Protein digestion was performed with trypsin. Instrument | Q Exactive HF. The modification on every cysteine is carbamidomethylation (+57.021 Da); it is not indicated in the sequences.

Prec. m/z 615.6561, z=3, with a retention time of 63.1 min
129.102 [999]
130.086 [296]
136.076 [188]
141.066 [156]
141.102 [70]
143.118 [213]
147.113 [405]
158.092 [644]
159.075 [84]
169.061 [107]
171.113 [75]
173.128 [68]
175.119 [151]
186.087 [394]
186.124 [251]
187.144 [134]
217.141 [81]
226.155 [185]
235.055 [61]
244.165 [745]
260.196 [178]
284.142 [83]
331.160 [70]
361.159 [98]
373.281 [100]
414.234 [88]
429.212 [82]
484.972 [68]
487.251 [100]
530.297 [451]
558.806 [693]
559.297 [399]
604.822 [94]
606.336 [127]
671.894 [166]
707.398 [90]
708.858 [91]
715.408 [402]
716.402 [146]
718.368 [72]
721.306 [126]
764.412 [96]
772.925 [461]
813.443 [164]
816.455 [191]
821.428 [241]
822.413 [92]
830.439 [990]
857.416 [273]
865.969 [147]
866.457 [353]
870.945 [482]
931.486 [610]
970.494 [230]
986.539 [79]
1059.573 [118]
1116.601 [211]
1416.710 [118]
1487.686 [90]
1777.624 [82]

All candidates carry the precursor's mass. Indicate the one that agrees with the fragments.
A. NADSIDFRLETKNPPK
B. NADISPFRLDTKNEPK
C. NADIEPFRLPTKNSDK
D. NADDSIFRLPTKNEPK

(D)

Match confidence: near certain
Fragment assignments: 129.102 y1-H2O, 130.086 y1-NH3, 147.113 y1, 158.092 a2, 169.061 b2-NH3, 186.087 b2, 226.155 y2-H2O, 244.165 y2, 487.251 y4, 671.894 y11++, 715.408 y12++, 716.402 y6, 764.412 y13-NH3++, 772.925 y13++, 813.443 y7, 821.428 y14-H2O++, 830.439 y14++, 865.969 y15++
Probably co-isolated: IGKDEQWLIK/2 at m/z 615.35, with 171.113 b2, 260.196 y2, 373.281 y3, 414.234 b4, 816.455 y6, 857.416 b7, 931.486 y7, 970.494 b8, 1116.601 y9